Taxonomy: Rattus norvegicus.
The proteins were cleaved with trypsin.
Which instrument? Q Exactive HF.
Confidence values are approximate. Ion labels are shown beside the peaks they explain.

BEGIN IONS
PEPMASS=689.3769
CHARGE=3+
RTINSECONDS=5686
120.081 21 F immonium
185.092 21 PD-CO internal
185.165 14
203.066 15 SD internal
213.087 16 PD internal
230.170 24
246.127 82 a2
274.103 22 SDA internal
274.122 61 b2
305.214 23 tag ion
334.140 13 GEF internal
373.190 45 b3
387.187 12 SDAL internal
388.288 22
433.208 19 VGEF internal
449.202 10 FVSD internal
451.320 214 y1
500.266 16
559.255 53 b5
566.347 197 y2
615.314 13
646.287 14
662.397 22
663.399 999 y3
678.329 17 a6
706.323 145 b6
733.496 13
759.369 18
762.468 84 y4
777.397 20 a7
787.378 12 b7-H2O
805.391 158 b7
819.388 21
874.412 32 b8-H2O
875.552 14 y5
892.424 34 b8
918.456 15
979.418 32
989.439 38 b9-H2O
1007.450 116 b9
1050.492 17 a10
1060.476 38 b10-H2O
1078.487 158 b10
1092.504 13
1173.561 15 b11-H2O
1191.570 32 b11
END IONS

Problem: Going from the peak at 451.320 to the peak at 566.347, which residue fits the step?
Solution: Gap: 115.027 | Match: aspartate (D) | Residue mass: 115.027

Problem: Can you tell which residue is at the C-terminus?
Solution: Lysine [K].

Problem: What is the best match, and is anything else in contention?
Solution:
1. C(cam)LVGEFVSDALLVPDK(tmtpro) - firm

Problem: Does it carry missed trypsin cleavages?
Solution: Missed sites: 0.